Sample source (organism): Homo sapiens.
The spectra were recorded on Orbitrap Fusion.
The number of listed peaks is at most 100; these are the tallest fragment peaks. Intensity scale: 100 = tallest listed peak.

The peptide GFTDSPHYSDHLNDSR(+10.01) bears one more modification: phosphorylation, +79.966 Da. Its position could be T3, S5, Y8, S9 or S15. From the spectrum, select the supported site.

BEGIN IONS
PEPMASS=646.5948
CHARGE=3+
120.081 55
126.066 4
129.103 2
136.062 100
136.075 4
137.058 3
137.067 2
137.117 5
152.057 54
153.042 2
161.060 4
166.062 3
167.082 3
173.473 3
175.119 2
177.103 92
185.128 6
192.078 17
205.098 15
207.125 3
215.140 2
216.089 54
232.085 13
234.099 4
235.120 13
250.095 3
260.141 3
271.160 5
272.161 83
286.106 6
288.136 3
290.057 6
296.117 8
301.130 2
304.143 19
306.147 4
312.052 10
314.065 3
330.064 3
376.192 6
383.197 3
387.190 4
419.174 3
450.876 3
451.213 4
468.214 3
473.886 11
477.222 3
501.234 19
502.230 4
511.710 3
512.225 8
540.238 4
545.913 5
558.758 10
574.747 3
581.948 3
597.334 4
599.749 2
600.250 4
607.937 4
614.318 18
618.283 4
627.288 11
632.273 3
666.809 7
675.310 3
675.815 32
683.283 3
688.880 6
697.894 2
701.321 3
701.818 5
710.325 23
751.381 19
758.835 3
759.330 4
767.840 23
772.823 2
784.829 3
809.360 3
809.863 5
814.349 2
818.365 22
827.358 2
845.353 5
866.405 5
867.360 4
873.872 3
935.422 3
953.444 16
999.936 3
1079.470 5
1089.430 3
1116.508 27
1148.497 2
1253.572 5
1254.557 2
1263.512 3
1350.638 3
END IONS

The position is S5, as in GFTDS(+79.97)PHYSDHLNDSR(+10.01). A fit to b3+ at 306.147 and y12++ at 759.330 is obtained with S5 and not with T3. When tested against y10++ at 627.288, y11++ at 675.815 and y9+ at 1116.508, the placement at S5 holds and the placement at Y8 does not. Ion evidence (y11++ at 675.815, y8+ at 953.444 and y9+ at 1116.508) fits S5, not S9.

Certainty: 99%
Identified fragments:
mz,ion
185.128,y1+
272.161,y2+
387.190,y3+
501.234,y4+
614.318,y5+
751.381,y6+
376.192,y6++
866.405,y7+
953.444,y8+
477.222,y8++
1116.508,y9+
558.758,y9++
1253.572,y10+
627.288,y10++
1350.638,y11+
675.815,y11++
759.330,y12++
867.360,y14++
205.098,b2+
306.147,b3+
935.422,y8-H2O+
468.214,y8-H2O++
618.283,y10-H2O++
666.809,y11-H2O++
710.325,y12-H3PO4++
767.840,y13-H3PO4++
818.365,y14-H3PO4++
288.136,b3-H2O+
1089.430,b10-H3PO4+
784.829,b14-H3PO4++
177.103,a2+
207.125,internal PH-CO
235.120,internal PH
301.130,internal HY
600.250,internal PHYSD
120.081,imm(F)
136.075,imm(Y)
502.230,y4+ iso1
1254.557,y10+ iso1